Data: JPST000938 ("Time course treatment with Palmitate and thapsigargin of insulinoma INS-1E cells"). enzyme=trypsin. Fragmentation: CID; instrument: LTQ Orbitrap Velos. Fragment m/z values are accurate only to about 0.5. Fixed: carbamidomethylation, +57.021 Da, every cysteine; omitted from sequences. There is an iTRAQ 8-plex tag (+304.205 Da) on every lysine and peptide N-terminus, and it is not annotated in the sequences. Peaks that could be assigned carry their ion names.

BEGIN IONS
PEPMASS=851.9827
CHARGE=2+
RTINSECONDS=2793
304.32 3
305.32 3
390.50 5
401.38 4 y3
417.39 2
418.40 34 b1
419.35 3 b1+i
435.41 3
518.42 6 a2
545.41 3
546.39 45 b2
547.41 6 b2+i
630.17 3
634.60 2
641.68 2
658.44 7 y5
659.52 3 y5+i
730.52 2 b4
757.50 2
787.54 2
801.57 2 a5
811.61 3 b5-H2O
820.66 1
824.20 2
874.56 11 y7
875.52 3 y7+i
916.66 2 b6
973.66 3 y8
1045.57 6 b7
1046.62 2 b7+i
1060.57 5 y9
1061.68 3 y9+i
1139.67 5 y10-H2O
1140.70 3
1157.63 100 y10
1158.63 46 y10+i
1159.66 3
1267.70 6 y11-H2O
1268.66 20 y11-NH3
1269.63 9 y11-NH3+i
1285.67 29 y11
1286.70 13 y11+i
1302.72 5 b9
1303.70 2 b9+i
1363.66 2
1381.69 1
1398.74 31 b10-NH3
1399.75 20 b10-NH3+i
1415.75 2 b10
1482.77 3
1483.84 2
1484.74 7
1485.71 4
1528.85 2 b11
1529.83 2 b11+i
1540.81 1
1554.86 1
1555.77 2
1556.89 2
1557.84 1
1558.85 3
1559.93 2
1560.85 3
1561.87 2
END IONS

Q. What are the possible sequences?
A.
1. LQPSVSEQELLR (prob. 99%)

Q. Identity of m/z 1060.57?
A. m/z 1060.57 is labelled y9, which refers to the last 9 residues (SVSEQELLR), charge 1+.

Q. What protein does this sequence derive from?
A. Peroxisomal ATPase PEX6 (Pex6, P54777, Rattus norvegicus), residues 956 to 967.